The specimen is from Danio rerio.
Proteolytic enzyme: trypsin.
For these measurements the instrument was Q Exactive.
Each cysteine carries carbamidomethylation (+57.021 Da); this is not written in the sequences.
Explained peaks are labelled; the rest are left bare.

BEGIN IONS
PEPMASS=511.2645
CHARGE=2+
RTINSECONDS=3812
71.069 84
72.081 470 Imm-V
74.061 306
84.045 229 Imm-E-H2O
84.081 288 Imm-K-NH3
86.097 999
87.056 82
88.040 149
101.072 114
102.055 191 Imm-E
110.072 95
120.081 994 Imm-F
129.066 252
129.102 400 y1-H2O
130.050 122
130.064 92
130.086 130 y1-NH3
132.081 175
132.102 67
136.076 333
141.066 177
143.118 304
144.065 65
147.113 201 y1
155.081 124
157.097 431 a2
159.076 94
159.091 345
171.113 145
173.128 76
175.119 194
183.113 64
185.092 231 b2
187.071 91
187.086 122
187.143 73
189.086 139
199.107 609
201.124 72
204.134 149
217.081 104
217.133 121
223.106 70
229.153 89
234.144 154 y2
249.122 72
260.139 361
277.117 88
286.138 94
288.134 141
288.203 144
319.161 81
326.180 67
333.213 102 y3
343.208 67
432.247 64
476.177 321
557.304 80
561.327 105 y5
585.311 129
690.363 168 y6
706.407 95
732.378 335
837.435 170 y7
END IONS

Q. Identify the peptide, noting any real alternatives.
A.
1) SPFEVEVSK: 0.99